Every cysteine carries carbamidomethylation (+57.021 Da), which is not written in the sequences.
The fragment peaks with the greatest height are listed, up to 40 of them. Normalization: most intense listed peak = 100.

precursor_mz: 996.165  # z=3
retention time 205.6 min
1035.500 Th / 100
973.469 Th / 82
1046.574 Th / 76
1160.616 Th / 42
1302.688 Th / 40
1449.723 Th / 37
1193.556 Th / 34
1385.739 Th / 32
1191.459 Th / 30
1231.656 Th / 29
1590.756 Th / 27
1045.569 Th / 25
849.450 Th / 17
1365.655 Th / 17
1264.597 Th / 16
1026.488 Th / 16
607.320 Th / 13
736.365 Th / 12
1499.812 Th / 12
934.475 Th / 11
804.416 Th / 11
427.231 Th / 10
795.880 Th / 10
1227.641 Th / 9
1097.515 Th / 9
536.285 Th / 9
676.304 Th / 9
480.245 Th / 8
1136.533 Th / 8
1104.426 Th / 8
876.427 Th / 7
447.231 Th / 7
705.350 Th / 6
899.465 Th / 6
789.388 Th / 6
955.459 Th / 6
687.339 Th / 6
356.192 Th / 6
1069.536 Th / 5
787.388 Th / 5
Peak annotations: [(447.231, "y5+"), (676.304, "y8+"), (789.388, "y9+"), (876.427, "y10+"), (973.469, "y11+"), (1136.533, "y12+"), (1193.556, "y13+"), (1264.597, "y14+"), (1365.655, "y15+"), (1590.756, "y17+"), (795.880, "y17++"), (1035.500, "y22++"), (804.416, "b7+"), (955.459, "y11-H2O+"), (1026.488, "y22-H2O++"), (480.245, "internal PPSPT")]
Interpretation: LIVESFDLPPSPTPQTAGYPSLGGDSGAGR
Estimated confidence: fairly high
Molecular formula: C132H204N34O45 | Calculated monoisotopic mass: 2985.4720 Da | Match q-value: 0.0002

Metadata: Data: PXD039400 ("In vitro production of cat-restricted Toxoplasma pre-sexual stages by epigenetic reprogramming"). Organisms in this study: Homo sapiens and Toxoplasma gondii RH. Conditions of this sample: strain: RH AP2XII-1 mAID / AP2XI-2 mAID; material: infected human foreskin fibroblast cells; genotype: AP2XII-1 and AP2XI-2 conditional double knockdown (auxin-inducible degron); treatment: indole-3-acetic acid (AP2 depletion); time: 48 h; medium: DMEM with 10% fetal bovine serum. The proteins were cleaved with trypsin. Recorded on Q Exactive HF.